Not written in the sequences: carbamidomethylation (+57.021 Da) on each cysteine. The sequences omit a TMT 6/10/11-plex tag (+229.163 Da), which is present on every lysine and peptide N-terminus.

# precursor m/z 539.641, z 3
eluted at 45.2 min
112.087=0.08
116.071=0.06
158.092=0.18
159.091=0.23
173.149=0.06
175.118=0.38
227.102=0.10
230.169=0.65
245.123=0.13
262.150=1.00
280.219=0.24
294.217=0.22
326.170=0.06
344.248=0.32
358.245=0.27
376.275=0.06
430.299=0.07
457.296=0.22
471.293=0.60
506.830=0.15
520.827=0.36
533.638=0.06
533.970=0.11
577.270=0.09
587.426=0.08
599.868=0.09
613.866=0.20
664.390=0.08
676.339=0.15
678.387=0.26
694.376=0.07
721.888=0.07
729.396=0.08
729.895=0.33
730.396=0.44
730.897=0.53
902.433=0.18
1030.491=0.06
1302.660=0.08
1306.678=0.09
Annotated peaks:
m/z 112.087: R-NH3 immonium
m/z 158.092: y1-NH3
m/z 159.091: W immonium
m/z 175.118: y1
m/z 227.102: int(PE)
m/z 230.169: tag ion
m/z 245.123: y2-NH3
m/z 262.150: y2
m/z 294.217: b1^2
m/z 326.170: int(PEV)
m/z 358.245: b2^2
m/z 471.293: b4^2
m/z 520.827: b5^2
m/z 533.638: precursor-H2O^3
m/z 533.970: precursor-NH3^3
m/z 577.270: y4
m/z 587.426: b1
m/z 613.866: b6^2
m/z 676.339: y5
m/z 678.387: b7^2
m/z 902.433: y7
m/z 1030.491: y8
Hits:
1. KQPEVWESR (confidence 99%)
Modifications: only the fixed ones | Monoisotopic mass: 1615.9088 Da | Explained intensity: 64% | Backbone bonds with an ion: 7 of 8 | Precursor neutral mass: 1615.901 Da | Stretches of unproven order: P3-E4

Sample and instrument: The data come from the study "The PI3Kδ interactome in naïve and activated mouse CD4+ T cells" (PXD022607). The sample under study is from Mus musculus. Sample details: material: CD4+ T cell blasts; extract: streptavidin affinity purification; mixed: p110δ-AviTag vs control pull-down, unstimulated vs TCR-stimulated. Proteins were subjected to digestion with trypsin. Mass spectrometer Q Exactive Plus, fragmentation HCD.